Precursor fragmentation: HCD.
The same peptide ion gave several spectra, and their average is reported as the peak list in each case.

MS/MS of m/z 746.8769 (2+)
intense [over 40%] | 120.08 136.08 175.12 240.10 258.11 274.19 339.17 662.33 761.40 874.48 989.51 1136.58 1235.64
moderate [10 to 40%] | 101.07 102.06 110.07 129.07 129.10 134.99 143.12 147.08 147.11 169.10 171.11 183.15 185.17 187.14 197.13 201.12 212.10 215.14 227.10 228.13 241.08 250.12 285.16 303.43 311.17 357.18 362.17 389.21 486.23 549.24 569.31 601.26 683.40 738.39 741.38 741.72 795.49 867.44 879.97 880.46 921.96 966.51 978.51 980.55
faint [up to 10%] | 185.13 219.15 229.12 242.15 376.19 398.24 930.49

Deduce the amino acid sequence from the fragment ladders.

For the precursor at m/z 746.8769 in charge state 2+, the neutral mass is 1491.739 Da.

Starting from water plus a proton (19.018), the y series reads from the C-terminus:
y1 175.12: +156.10 = R
y2 274.19: +99.07 = V
y3 389.21: +115.02 = D
y ion 549.24: +160.03 = maybe C + G; order not shown
y ion 662.33: +113.09 = L/I
y ion 761.40: +99.07 = V
y ion 874.48: +113.08 = L/I
y ion 989.51: +115.03 = D
y ion 1136.58: +147.07 = F
y ion 1235.64: +99.06 = V
What is left from the last y ion to MH+: 257.11 = maybe A + W, or E + Q; order not shown

Start at 1.007 (a proton) and follow the b series from the N-terminus:
b2 258.11: +257.10 = maybe A + W, or E + Q; order not shown
b3 357.18: +99.07 = V

These singly charged ions give only part of the sequence: (257.10 Da)VFDLVL(160.03 Da)DVR. L is written for L/I.

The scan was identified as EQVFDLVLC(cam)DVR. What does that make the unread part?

257.10: EQ, 257.101 by calculation
160.03: C(cam), 160.031 by calculation
Peptide mass: 1491.739 Da (calculated).

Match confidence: very high
Peak assignments: 101.07 immonium Q | 102.06 a1 | 120.08 immonium F | 175.12 y1 | 201.12 DL-CO internal | 228.13 QV internal | 229.12 DL internal | 240.10 b2-H2O | 241.08 b2-NH3 | 258.11 b2 | 274.19 y2 | 339.17 b3-H2O | 357.18 b3 | 362.17 VFD internal | 376.19 FDL internal | 389.21 y3 | 486.23 b4-H2O | 549.24 y4 | 601.26 b5-H2O | 662.33 y5 | 761.40 y6 | 874.48 y7 | 989.51 y8 | 1136.58 y9 | 1235.64 y10